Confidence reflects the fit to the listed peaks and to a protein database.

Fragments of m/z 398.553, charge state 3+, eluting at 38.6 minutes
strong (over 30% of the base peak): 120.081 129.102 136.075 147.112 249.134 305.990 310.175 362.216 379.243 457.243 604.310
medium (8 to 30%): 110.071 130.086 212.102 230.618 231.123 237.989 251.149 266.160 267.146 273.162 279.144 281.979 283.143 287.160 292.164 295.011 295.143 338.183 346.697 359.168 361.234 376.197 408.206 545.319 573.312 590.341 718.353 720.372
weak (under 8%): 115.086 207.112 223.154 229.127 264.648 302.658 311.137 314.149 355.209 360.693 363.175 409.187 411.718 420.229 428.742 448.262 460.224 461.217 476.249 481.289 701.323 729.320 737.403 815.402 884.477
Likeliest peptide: KHLPNFFYK - 99%
Modified residues: none; Formula: C60H84N14O12; Monoisotopic mass: 1192.6393 Da; Matched intensity: 72%; Bonds covered: 7 of 8; Taxon: Homo sapiens; Residues the ladder does not order: K1-H2
Annotated peaks:
imm. F 120.081
y2 310.175
y3 457.243
b3 379.243
y1 147.112
y4 604.310
b2-17 249.134
y1-18 129.102
imm. Y 136.075
b3-17 362.216
b5-17 573.312
y1-17 130.086
int(FY-28) 283.143
y6^2 408.206
y5 718.353
b5-17^2 287.160
b3-18 361.234
b2 266.160
int(HL) 251.149
int(PN) 212.102
int(FF) 295.143
y2-18 292.164
imm. H 110.071
int(FF-28) 267.146
b5 590.341
int(PNF) 359.168
b6-17^2 360.693
b6 737.403
y6 815.402
y3^2 229.127
y4^2 302.658
b7 884.477
y5-17 701.323
int(HL-28) 223.154
int(NFF) 409.187
int(FY) 311.137

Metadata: The specimen is from Homo sapiens. These are HCD spectra.